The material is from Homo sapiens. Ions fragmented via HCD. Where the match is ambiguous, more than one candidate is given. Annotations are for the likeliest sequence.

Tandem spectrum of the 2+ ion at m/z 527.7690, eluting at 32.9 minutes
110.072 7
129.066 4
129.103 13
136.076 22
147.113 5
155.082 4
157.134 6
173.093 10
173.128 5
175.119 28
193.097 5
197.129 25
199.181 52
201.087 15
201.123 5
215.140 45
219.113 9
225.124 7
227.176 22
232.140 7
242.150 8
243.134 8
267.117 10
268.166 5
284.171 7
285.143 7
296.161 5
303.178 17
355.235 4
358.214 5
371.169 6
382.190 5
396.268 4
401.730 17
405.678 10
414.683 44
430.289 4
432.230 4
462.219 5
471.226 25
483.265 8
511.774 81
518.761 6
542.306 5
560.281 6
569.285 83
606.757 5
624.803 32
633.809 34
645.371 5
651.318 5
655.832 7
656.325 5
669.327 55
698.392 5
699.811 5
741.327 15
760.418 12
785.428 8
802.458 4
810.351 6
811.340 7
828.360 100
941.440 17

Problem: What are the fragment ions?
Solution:
ion	m/z
imm. H	110.072
internal LS-CO	173.128
y1	175.119
a2	199.181
internal LS	201.123
b2	227.176
y4²⁺	285.143
y2	303.178
y6²⁺	371.169
y7-H2O²⁺	405.678
y7²⁺	414.683
y8-H2O²⁺	462.219
y8²⁺	471.226
prec-H2O²⁺	518.761
y4	569.285
y6	741.327
y7-H2O	810.351
y7-NH3	811.340
y7	828.360
y8	941.440

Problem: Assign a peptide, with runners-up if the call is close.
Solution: ILSGDHEQR, probability 99%

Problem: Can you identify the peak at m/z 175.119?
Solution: The ion y1 gives the peak at m/z 175.119; it corresponds to the last residue (R), charge 1+.

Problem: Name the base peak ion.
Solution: Identity of m/z 828.360: y7 - the last 7 residues (SGDHEQR), charge 1+.

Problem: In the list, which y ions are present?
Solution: y1, y2, y4, y6, y7 and y8.

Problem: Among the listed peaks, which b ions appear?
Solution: b2.